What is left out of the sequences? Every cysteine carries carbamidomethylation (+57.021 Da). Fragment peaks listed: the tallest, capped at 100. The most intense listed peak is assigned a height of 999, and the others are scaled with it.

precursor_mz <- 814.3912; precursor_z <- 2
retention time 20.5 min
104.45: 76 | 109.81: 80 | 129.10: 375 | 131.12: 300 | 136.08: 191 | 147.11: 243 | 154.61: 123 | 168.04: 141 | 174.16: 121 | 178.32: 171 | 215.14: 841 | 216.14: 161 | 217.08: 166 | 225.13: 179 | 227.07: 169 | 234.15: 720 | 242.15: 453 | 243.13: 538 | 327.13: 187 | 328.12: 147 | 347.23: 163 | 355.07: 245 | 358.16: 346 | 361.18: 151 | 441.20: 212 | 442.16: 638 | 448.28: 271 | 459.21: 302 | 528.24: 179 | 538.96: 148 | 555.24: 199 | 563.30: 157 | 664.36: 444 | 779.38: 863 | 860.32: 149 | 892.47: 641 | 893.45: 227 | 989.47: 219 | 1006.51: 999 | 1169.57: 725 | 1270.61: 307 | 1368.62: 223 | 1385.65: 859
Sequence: LQ[Deamidated]DTYNLDTDTISK
Match confidence: 95%
PTMs: deamidation on Q2; Theoretical neutral mass: 1626.7625 Da; Precursor error: +3.3 ppm; Matched intensity: 72%; Backbone bonds with an ion: 12 of 13; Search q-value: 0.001; From protein: Prolyl 4-hydroxylase subunit alpha-1 (P4HA1, P13674); Protein positions: 137-150
Peaks accounted for:
147.11,y_1
234.15,y_2
347.23,y_3
448.28,y_4
563.30,y_5
664.36,y_6
779.38,y_7
892.47,y_8
1006.51,y_9
1169.57,y_10
1270.61,y_11
1385.65,y_12
243.13,b_2
358.16,b_3
459.21,b_4
129.10,y_1-H2O
216.14,y_2-H2O
989.47,y_9-NH3
1368.62,y_12-NH3
225.13,b_2-H2O
441.20,b_4-H2O
215.14,a_2
217.08,int DT
136.08,imm Y

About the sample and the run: The sample material stems from Homo sapiens. The sample: strain: HepG2; material: cell lysate; extract: biotinylated RNA probe streptavidin pull-down; fraction: gel band 05. Peptides were generated by digestion with trypsin. The mass spectrometer was Orbitrap Fusion Lumos.